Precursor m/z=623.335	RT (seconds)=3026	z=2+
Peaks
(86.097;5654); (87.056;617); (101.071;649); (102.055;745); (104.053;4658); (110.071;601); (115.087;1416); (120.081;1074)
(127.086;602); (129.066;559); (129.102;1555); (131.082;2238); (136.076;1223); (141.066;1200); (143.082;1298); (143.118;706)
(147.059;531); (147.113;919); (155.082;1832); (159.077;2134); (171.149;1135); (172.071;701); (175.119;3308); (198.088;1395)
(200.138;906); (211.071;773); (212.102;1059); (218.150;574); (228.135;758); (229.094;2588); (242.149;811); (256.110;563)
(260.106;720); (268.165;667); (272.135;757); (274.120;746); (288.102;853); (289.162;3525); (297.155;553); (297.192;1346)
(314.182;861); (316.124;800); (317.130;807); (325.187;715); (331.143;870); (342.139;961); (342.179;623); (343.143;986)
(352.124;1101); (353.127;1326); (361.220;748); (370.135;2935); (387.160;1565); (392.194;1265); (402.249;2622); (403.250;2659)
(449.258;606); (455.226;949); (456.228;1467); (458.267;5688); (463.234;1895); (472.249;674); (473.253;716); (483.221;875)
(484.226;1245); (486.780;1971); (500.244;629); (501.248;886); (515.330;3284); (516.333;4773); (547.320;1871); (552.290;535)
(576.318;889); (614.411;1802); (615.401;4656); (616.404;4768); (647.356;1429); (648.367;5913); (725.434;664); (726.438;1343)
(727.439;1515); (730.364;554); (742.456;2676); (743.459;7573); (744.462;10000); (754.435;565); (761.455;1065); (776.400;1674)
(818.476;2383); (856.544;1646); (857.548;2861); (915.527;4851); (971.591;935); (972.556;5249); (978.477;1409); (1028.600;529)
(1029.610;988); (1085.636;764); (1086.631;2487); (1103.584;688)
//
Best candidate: AAMGPGLTSVSVR (prob. 99%)
Share of listed intensity explained: 31%
Cleavages seen: 9 of 12
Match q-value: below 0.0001
Neutral mass: 1244.655 Da
Order taken from the database: S9-V10, S11-V12
Peaks accounted for:
175.119: y1
361.220: y3
547.320: y5
648.367: y6
761.455: y7
818.476: y8
915.527: y9
458.267: y9++
972.556: y10
486.780: y10++
1103.584: y11
552.290: y11++
143.082: b2
274.120: b3
331.143: b4
449.258: y9-H2O++
256.110: b3-H2O
115.087: a2
212.102: int. GPG
260.106: int. AMG
268.165: int. PGL
325.187: int. GPGL
343.143: int. MGPG
86.097: immonium L/I
104.053: immonium M

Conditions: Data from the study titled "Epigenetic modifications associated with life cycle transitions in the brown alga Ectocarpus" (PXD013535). Material from Ectocarpus siliculosus was analysed. Experimental condition: strain: Ec32; material: histones from isolated nuclei; extract: acid-extracted histones, SDS-PAGE gel band, protease digest. Proteins were digested with trypsin. Spectra were recorded on Q Exactive HF-X using HCD fragmentation.